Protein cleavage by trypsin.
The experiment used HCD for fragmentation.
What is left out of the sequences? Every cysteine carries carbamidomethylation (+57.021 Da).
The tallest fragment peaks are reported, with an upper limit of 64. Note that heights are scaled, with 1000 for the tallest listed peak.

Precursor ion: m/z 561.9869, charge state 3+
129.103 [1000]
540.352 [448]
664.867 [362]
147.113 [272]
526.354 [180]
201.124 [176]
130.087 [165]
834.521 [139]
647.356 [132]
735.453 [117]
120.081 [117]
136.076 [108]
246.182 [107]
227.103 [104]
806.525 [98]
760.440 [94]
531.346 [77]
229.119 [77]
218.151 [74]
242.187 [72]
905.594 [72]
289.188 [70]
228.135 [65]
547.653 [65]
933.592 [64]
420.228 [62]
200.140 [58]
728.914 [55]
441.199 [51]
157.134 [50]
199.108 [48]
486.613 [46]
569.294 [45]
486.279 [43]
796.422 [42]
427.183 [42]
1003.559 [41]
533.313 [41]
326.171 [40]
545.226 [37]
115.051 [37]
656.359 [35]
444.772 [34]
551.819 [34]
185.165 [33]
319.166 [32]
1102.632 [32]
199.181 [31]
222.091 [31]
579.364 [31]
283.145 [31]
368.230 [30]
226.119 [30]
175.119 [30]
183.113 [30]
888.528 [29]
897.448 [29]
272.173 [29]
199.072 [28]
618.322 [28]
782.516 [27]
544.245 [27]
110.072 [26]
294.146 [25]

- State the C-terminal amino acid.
  K, lysine.

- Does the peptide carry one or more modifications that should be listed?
  Yes, as follows: carbamylation on the N-terminus.

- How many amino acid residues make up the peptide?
  Peptide length = 15 residues.

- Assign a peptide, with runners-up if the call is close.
  1) [Carbamyl]-ALKPEVDKLNIMAAK | very high

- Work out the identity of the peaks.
  y1+ 147.113 | y2+ 218.151 | y3+ 289.188 | y4+ 420.228 | y5+ 533.313 | y6+ 647.356 | y7+ 760.440 | y8+ 888.528 | y8++ 444.772 | y9+ 1003.559 | y10+ 1102.632 | y10++ 551.819 | y12++ 664.867 | y13++ 728.914 | y13+++ 486.279 | b1+ 115.051 | b2+ 228.135 | b7+ 796.422 | y1-H2O+ 129.103 | y1-NH3+ 130.087 | y2-NH3+ 201.124 | y12-NH3++ 656.359 | a2+ 200.140 | internal PEV 326.171 | internal PEVD 441.199 | internal PEVDK 569.294 | y13+++ 13C 486.613